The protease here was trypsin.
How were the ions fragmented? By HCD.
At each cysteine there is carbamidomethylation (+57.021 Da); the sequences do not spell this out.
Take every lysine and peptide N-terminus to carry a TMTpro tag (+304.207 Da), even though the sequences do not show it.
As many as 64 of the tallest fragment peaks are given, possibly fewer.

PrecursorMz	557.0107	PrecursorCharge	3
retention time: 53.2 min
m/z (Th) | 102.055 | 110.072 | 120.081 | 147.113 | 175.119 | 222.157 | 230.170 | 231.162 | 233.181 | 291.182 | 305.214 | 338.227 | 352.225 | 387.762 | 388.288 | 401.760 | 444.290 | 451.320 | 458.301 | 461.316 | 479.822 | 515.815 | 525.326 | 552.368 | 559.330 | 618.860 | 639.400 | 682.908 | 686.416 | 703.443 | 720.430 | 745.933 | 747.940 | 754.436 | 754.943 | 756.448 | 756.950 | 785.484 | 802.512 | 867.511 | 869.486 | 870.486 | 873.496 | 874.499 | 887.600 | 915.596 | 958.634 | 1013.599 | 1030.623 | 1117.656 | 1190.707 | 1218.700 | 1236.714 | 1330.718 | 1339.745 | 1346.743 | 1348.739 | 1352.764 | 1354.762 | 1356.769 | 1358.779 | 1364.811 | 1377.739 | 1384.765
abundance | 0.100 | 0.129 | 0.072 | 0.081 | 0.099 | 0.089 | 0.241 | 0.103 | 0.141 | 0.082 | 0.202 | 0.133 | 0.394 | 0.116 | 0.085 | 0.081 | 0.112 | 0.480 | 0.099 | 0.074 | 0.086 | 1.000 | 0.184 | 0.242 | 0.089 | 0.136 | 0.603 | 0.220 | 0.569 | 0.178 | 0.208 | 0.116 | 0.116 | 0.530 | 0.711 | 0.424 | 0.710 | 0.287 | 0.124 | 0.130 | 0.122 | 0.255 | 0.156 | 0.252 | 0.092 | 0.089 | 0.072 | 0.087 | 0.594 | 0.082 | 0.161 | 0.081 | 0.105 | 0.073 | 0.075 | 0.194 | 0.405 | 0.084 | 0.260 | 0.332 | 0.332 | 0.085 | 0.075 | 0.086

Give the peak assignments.
451.320 → y(1)
552.368 → y(2)
639.400 → y(3)
867.511 → y(5)
461.316 → b(1)
231.162 → b(1)(2+)
703.443 → b(3)
352.225 → b(3)(2+)
802.512 → b(4)
401.760 → b(4)(2+)
915.596 → b(5)
458.301 → b(5)(2+)
1030.623 → b(6)
515.815 → b(6)(2+)
1117.656 → b(7)
559.330 → b(7)(2+)
1218.700 → b(8)
1190.707 → y(8)-18
686.416 → b(3)-17
785.484 → b(4)-17
1013.599 → b(6)-17
887.600 → a(5)
102.055 → imm E
305.214 → cleaved tag

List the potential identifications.
RLEVLDSTK (prob. 99%)

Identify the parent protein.
Putative cytochrome b-c1 complex subunit Rieske-like protein 1 (UQCRFS1P1, P0C7P4, Homo sapiens), residues 102 to 110; number of other genes with the same peptide: 1.

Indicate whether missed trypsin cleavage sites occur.
Cleavage did not occur after R1; the total is 1.

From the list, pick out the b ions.
b1, b3, b4, b5, b6, b7 and b8.